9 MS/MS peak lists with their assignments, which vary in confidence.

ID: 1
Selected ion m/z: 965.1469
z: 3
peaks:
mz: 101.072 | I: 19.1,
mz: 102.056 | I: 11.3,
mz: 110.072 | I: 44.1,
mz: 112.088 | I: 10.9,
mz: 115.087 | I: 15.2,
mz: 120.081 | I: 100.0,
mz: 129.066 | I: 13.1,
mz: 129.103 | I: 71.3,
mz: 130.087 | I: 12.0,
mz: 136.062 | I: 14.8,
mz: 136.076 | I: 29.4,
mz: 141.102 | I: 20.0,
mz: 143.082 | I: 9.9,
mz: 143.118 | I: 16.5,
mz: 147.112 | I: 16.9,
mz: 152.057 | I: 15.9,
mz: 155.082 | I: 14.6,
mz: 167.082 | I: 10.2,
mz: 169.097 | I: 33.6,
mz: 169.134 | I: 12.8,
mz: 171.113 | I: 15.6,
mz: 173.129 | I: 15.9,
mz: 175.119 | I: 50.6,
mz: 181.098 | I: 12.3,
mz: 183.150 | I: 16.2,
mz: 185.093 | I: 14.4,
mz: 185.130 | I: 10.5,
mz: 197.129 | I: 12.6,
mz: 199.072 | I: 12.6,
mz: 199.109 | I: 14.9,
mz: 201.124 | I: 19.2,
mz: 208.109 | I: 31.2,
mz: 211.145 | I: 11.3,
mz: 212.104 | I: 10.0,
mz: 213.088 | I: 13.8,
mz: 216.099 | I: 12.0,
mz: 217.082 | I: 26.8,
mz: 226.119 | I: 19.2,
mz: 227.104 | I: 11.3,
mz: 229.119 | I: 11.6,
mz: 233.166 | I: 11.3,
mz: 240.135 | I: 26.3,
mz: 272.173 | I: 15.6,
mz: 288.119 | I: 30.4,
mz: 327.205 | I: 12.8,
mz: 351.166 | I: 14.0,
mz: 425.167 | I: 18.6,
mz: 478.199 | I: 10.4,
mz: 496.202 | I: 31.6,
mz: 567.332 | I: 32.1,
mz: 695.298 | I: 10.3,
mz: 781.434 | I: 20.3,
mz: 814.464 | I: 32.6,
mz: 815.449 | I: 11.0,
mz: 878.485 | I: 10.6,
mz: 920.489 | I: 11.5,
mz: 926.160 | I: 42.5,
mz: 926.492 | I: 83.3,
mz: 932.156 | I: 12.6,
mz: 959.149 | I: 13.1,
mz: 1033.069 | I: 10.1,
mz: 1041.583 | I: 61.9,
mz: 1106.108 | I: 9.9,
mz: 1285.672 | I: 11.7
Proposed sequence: QPSEAAEPTKQPVTQS[+79.9663]PVRPALSHTR selected as M+1 - 0.75 or QPSEAAEPTKQPVT[+79.9663]QSPVRPALSHTR selected as M+1 - 0.15
Same sequence; the site is what is uncertain.
Precursor neutral mass: 2892.419 Da (M+1 peak)
Identified fragments, taking the likeliest candidate:
101.072  a1
102.056  imm(E)
110.072  imm(H)
112.088  imm(R-NH3)
175.119  y1
208.109  b2-H2O
226.119  b2
288.119  internal SEA
327.205  internal PTK
425.167  b4-NH3
496.202  b5-NH3
567.332  y10^2
695.298  b7-H2O
781.434  y7
814.464  y15-H3PO4^2
878.485  y16-H3PO4^2
920.489  y8-NH3
932.156  precursor-H3PO4^3
959.149  precursor-NH3^3
1041.583  y19-H3PO4^2
1106.108  y20-H3PO4^2

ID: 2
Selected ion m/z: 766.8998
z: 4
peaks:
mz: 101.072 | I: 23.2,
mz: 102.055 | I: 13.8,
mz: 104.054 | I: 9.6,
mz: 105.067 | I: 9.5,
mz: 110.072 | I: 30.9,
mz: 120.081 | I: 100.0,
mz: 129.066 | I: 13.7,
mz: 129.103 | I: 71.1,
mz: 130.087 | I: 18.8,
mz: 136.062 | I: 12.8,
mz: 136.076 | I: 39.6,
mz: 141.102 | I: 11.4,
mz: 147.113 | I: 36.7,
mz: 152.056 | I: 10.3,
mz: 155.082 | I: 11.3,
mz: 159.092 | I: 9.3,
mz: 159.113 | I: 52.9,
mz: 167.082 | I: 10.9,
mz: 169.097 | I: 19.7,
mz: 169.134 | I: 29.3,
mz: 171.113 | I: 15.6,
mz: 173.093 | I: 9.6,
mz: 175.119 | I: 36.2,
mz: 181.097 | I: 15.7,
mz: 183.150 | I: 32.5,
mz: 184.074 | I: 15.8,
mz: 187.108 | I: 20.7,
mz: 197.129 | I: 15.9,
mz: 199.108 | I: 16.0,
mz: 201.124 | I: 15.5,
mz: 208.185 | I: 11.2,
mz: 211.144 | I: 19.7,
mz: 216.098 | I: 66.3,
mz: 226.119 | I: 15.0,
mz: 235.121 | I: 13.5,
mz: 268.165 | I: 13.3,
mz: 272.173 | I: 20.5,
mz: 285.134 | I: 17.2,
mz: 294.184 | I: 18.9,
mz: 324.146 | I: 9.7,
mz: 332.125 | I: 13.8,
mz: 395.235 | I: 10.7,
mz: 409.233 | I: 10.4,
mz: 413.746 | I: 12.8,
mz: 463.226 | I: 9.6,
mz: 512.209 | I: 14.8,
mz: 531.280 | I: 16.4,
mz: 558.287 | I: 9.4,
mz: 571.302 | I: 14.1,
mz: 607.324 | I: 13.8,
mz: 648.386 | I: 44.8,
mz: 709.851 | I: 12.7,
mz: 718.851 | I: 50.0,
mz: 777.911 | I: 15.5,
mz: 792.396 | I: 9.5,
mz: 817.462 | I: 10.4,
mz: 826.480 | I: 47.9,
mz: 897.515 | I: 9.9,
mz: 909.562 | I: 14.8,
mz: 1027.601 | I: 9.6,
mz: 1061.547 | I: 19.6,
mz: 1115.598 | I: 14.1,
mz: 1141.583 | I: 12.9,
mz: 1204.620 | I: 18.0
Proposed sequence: no reliable match
Precursor neutral mass: 3063.570 Da

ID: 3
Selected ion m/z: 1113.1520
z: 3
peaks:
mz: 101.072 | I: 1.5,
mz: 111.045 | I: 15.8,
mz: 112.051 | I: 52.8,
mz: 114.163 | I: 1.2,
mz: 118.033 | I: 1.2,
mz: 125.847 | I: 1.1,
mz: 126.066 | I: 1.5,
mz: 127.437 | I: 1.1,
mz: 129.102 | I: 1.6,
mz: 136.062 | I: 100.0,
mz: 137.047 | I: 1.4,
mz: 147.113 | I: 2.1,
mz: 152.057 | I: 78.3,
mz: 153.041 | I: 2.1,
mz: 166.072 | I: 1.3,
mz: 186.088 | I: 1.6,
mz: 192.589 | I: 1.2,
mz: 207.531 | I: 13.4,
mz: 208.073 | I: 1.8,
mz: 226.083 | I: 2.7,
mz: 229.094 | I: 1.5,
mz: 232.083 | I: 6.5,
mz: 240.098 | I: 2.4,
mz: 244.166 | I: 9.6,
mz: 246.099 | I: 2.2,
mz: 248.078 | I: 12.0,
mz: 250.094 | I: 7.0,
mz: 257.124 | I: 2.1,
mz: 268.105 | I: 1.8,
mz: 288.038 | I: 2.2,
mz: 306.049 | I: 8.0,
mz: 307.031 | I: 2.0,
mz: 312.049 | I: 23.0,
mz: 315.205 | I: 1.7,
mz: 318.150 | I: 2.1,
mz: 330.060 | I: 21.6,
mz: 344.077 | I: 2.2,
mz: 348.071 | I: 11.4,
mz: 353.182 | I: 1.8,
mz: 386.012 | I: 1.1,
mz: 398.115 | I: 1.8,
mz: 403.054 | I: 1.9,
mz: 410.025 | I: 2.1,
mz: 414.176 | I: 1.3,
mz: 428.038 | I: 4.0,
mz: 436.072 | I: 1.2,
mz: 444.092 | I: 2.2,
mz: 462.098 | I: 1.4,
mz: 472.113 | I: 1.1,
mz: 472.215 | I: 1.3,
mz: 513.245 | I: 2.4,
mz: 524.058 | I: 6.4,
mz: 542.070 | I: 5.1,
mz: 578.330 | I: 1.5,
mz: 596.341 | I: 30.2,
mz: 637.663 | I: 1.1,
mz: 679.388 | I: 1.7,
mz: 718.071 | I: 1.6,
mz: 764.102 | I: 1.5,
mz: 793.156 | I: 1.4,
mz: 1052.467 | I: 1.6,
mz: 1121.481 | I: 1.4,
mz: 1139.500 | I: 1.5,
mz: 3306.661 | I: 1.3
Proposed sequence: ANNNVNNNAGNNSATQSQQQQSTSST[+79.9663]PPSAPK selected as M+1 - 0.70 or ANNNVNNNAGNNSATQSQQQQSTSS[+79.9663]TPPSAPK selected as M+1 - 0.10 or ANNNVNNNAGNNSATQSQQQQSTS[+79.9663]STPPSAPK selected as M+1 - 0.05
Same sequence; the site is what is uncertain.
Precursor neutral mass: 3336.434 Da (M+1 peak)
Identified fragments, taking the likeliest candidate:
101.072  imm(Q)
129.102  y1-H2O
147.113  y1
186.088  b2
244.166  y2
315.205  y3
414.176  b4
513.245  b5
578.330  y6-H2O
596.341  y6
1052.467  y10
1121.481  y11-H2O
1139.500  y11

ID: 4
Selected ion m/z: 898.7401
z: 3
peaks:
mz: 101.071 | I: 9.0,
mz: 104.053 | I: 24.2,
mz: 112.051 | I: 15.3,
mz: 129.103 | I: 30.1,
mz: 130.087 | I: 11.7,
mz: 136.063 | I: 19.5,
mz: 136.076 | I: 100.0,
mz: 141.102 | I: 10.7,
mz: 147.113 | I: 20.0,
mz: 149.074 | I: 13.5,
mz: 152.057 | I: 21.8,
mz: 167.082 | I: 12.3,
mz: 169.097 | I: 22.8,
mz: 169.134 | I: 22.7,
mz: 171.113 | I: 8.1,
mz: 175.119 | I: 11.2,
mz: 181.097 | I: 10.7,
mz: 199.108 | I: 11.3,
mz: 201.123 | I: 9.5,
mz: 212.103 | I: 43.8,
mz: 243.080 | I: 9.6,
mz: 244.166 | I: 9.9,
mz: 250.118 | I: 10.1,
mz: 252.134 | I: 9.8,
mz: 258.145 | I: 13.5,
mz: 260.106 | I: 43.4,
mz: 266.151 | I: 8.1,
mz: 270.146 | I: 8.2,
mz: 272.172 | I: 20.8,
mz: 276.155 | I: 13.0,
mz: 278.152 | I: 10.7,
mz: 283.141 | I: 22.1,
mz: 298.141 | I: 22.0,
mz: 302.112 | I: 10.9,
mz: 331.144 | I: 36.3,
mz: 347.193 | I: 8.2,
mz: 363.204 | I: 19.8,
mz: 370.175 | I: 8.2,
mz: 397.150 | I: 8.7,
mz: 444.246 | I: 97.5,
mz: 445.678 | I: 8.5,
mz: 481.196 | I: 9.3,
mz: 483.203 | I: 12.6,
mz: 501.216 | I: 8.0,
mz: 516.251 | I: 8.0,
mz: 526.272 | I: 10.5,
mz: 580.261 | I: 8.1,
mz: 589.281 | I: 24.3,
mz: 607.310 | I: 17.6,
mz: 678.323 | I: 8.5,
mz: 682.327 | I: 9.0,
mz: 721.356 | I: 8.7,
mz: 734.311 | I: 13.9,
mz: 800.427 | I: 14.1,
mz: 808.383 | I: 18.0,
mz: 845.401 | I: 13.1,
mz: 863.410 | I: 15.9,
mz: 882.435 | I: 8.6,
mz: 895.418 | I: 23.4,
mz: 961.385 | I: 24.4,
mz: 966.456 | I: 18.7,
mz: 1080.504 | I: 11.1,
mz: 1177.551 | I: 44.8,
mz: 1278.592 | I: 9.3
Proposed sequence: IGSSVEFDWC[+57.0215]AVS[+79.9663]ATQALRAMGEK selected as M+1 - 0.25 or IGSSVEFDWC[+57.0215]AVSAT[+79.9663]QALRAMGEK selected as M+1 - 0.20
Same sequence; the site is what is uncertain.
Precursor neutral mass: 2693.198 Da (M+1 peak)
Identified fragments, taking the likeliest candidate:
101.071  imm(Q)
104.053  imm(M)
129.103  y1-H2O
130.087  y1-NH3
147.113  y1
171.113  b2
258.145  b3
276.155  y2
444.246  b5

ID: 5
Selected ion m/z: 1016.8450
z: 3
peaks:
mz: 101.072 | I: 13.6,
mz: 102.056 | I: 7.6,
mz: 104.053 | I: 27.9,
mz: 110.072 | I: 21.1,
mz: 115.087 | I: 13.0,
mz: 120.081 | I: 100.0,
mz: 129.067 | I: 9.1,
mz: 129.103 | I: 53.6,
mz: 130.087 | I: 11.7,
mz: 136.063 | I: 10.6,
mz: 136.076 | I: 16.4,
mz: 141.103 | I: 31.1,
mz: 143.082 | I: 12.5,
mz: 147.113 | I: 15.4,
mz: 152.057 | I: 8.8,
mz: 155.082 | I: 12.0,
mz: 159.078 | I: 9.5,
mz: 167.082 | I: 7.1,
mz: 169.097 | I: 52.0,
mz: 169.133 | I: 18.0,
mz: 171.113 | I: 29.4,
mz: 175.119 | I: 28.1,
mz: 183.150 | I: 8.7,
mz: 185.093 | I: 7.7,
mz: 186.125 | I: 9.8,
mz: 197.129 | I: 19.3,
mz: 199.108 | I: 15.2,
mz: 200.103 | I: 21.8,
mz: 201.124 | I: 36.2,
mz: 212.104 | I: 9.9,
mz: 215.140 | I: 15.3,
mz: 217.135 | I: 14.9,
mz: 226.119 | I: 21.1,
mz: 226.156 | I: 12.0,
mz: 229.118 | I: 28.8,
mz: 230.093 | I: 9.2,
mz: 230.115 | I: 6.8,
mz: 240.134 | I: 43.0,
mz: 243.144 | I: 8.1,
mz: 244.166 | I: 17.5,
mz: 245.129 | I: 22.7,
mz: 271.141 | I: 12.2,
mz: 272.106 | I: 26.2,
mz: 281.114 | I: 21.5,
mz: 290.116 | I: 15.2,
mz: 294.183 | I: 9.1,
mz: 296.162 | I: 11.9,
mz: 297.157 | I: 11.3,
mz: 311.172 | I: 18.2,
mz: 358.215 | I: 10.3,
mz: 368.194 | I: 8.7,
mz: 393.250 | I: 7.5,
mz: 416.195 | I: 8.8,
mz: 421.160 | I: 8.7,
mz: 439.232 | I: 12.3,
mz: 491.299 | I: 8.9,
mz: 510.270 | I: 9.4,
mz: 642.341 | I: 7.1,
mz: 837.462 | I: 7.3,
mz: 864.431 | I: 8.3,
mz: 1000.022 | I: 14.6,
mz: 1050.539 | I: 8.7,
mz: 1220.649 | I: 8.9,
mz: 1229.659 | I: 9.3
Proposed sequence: TPPVVASTPTPPPAKPTAPS[+79.9663]HGRTESTTGK selected as M+1 - 0.10 or TPPVVASTPTPPPAKPTAPSHGRTES[+79.9663]TTGK selected as M+1 - 0.10 or TPPVVASTPTPPPAKPTAPSHGRT[+79.9663]ESTTGK selected as M+1 - 0.05 or TPPVVASTPTPPPAKPT[+79.9663]APSHGRTESTTGK selected as M+1 - 0.05
Same sequence; the site is what is uncertain.
Precursor neutral mass: 3047.513 Da (M+1 peak)
Identified fragments, taking the likeliest candidate:
102.056  imm(E)
110.072  imm(H)
129.103  y1-H2O
130.087  y1-NH3
147.113  y1
171.113  a2
186.125  y2-H2O
199.108  b2
296.162  b3
1000.022  y20-H3PO4^2
1050.539  y21-H3PO4^2

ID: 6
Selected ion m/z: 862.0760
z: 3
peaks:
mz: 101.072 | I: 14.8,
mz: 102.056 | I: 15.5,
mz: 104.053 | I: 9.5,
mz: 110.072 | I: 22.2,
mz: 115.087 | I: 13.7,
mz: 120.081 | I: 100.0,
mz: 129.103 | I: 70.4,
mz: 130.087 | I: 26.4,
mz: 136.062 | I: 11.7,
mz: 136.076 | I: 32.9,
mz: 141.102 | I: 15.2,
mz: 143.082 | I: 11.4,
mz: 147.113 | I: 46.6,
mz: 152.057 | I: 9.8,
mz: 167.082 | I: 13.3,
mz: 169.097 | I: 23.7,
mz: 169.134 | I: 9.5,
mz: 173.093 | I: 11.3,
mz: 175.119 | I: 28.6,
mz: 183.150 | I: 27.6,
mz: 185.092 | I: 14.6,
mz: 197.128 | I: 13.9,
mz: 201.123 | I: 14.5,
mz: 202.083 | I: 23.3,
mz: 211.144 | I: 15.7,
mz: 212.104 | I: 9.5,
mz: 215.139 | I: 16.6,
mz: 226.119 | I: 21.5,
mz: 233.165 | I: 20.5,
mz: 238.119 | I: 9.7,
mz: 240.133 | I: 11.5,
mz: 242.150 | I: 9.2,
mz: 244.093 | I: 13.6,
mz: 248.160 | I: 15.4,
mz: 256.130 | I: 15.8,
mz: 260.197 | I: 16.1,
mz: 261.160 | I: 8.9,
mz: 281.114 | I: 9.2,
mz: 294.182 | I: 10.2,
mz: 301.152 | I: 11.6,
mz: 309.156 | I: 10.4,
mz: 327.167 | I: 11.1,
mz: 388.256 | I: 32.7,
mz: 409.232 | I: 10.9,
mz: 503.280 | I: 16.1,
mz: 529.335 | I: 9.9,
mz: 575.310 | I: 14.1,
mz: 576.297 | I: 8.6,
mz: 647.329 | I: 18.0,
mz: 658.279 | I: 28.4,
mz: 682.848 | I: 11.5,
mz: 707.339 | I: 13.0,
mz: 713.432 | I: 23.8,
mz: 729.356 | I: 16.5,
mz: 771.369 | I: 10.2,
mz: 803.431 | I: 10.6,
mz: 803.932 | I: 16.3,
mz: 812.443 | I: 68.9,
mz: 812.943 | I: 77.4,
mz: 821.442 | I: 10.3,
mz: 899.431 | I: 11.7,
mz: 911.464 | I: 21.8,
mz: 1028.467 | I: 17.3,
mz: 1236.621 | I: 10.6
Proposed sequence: DRAEADLQELQNEMANKS[+79.9663]VITK selected as M+1 - 0.85
Modifications: phosphorylation on S18
Precursor neutral mass: 2583.206 Da (M+1 peak)
Identified fragments:
101.072  imm(Q)
102.056  imm(E)
104.053  imm(M)
129.103  y1-H2O
130.087  y1-NH3
147.113  y1
248.160  y2
529.335  y5-H3PO4
658.279  b6
771.369  b7
899.431  b8
1028.467  b9

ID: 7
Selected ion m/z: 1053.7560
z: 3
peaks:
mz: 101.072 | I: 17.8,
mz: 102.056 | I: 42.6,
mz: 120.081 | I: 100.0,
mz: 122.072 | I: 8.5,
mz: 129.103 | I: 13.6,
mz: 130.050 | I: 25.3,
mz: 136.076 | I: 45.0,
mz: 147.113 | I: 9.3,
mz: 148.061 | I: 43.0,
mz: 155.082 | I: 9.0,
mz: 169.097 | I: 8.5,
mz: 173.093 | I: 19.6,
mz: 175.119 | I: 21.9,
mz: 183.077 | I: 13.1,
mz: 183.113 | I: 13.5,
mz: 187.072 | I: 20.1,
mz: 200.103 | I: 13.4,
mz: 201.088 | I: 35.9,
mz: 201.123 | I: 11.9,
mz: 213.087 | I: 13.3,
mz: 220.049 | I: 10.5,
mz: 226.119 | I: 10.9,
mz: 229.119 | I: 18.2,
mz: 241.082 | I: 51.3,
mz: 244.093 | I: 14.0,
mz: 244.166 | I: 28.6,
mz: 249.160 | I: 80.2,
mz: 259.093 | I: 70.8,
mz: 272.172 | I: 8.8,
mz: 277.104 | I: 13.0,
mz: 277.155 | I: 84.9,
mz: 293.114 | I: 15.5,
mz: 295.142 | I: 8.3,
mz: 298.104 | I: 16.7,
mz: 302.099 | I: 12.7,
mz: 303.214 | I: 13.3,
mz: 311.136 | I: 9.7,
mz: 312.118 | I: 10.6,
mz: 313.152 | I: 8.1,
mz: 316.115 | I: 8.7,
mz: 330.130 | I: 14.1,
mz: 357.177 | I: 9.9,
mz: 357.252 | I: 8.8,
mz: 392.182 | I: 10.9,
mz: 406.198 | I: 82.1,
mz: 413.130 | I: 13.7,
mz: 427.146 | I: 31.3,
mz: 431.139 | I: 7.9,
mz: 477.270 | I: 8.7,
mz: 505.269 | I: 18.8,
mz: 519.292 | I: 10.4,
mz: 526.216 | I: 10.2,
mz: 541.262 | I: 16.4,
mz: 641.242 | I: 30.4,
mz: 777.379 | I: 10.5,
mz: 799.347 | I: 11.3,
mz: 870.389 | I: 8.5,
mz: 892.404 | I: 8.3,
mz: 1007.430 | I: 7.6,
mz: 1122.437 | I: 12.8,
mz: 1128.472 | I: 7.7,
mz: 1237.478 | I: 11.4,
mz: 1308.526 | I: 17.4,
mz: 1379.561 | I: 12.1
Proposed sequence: YPS[+79.9663]AENLESSFFAQQAADDDDEESEKR selected as M+1 - 0.35 or YPSAENLESS[+79.9663]FFAQQAADDDDEESEKR selected as M+1 - 0.25 or YPSAENLES[+79.9663]SFFAQQAADDDDEESEKR selected as M+1 - 0.25
Same sequence; the site is what is uncertain.
Precursor neutral mass: 3158.246 Da (M+1 peak)
Identified fragments, taking the likeliest candidate:
101.072  imm(Q)
102.056  imm(E)
120.081  imm(F)
136.076  imm(Y)
175.119  y1
303.214  y2
519.292  y4
777.379  y6
892.404  y7
1007.430  y8
1237.478  y10
1308.526  y11
1379.561  y12

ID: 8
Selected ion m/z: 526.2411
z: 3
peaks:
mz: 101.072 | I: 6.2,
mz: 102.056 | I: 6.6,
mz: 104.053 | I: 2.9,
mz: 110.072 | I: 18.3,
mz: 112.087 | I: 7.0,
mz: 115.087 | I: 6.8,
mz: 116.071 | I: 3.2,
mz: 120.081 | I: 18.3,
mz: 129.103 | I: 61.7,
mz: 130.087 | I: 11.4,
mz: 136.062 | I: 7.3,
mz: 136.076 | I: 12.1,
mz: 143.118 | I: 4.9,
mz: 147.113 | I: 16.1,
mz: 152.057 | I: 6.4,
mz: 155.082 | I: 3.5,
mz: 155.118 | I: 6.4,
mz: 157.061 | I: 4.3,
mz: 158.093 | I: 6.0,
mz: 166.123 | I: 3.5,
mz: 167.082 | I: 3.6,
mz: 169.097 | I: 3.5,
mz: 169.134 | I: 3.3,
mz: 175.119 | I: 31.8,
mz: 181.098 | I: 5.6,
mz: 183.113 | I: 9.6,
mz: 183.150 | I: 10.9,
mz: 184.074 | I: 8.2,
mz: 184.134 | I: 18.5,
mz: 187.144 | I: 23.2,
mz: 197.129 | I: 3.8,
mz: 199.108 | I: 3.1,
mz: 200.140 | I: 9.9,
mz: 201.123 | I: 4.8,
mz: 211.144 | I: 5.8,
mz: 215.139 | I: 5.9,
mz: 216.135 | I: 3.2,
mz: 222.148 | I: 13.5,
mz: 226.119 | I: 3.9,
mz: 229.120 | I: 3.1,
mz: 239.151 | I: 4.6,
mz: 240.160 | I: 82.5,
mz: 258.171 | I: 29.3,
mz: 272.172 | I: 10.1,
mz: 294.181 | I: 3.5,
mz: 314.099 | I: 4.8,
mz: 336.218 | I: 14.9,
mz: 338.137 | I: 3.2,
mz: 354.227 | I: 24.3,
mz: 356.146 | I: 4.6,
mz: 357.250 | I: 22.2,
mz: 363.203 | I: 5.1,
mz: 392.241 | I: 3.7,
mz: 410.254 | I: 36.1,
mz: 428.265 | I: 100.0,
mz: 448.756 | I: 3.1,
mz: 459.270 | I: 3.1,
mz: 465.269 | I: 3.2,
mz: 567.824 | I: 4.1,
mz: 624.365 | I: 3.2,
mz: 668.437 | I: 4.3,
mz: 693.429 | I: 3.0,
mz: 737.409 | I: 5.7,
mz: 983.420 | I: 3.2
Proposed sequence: none found
Precursor neutral mass: 1575.701 Da

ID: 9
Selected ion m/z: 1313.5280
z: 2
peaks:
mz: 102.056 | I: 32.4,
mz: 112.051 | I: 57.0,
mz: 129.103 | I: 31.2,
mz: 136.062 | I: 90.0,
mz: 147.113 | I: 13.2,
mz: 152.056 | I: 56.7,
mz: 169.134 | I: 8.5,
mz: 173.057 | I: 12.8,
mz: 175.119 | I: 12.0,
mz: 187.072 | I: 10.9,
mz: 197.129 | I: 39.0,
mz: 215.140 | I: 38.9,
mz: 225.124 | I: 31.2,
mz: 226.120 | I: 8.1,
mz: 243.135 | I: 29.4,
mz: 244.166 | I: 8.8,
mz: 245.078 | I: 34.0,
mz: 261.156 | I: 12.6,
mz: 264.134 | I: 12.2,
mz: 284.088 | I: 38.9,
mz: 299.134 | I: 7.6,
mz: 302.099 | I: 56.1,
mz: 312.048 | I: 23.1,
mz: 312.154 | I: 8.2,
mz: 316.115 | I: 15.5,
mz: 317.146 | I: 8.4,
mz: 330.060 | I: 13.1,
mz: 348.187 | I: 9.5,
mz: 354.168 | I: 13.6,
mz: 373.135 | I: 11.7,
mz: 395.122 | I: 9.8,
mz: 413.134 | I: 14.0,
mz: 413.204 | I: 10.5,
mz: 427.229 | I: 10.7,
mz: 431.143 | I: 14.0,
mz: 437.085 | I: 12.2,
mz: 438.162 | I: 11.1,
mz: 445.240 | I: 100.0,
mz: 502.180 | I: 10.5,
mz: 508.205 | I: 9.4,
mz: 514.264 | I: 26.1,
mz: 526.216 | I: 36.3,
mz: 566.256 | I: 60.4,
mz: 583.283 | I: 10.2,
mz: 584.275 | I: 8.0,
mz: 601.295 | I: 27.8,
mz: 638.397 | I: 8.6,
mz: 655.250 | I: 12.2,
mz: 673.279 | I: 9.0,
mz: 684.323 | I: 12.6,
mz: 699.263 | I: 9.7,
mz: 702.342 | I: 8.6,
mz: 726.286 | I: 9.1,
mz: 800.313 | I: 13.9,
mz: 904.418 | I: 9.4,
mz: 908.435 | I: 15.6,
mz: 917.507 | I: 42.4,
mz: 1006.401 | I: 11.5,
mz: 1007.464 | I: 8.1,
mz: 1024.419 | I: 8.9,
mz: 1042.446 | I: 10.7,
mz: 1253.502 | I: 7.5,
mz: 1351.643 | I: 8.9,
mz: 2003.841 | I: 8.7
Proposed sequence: ELEGDEAGTGTPVDT[+79.9663]SSVTSS[+79.9663]PSNK selected as M+1 - 0.30 or ELEGDEAGTGTPVDTS[+79.9663]SVTSS[+79.9663]PSNK selected as M+1 - 0.30 or ELEGDEAGTGTPVDTSS[+79.9663]VTSS[+79.9663]PSNK selected as M+1 - 0.25
Same sequence; the site is what is uncertain.
Precursor neutral mass: 2625.041 Da (M+1 peak)
Identified fragments, taking the likeliest candidate:
102.056  a1
129.103  y1-H2O
147.113  y1
215.140  a2
225.124  b2-H2O
243.135  b2
261.156  y2
284.088  internal EGD-H2O
299.134  internal PSN
302.099  internal EGD
312.154  internal PVD
316.115  internal DEA
317.146  internal GTGT
348.187  y3
354.168  b3-H2O
373.135  internal GDEA
413.204  internal TPVD
427.229  y4-H2O
431.143  internal EGDE
445.240  y4
514.264  y5-H3PO4
526.216  b5-H2O
601.295  y6-H3PO4
655.250  b6-H2O
673.279  b6
699.263  y6
702.342  y7-H3PO4
726.286  b7-H2O
800.313  y7
1042.446  b11-H2O

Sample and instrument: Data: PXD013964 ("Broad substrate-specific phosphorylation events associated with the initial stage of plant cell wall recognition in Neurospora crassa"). Taxon: Neurospora crassa. The proteins were cleaved with trypsin. Measurements were performed with Q Exactive as the instrument.